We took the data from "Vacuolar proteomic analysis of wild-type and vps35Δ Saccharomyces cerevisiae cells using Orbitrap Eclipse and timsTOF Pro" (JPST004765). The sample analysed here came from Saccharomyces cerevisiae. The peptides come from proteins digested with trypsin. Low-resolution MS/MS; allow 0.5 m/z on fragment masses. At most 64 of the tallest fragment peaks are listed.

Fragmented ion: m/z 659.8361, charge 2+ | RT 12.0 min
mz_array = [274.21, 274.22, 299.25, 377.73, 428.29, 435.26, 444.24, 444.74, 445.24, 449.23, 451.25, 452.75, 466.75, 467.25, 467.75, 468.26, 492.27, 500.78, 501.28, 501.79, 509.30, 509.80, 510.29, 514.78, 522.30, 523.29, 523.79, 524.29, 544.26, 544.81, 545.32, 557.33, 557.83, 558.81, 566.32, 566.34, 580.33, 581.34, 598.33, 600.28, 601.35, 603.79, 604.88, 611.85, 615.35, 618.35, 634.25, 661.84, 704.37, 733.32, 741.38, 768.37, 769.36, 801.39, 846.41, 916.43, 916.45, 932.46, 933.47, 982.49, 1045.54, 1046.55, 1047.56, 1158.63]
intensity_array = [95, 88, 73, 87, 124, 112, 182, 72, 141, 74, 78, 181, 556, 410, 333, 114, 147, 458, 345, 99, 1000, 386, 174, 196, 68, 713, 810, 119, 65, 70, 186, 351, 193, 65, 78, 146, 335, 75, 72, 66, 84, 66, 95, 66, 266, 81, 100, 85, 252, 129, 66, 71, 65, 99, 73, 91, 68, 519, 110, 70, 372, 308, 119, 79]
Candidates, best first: {"AKVEEM(ox)NNIIAA": "very high"}
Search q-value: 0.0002; Neutral mass: 1317.658 Da; Residues whose order the peaks leave open: A1-V3
Marked peaks:
274.21: y3
299.25: b3
428.29: b4
466.75: b8 2+
501.28: y5
523.29: b9 2+
557.33: b5
598.33: y6-NH3
615.35: y6
704.37: b6
801.39: b7-NH3
932.46: b8
933.47: b8 13C
1045.54: b9
1046.55: b9 13C
1158.63: b10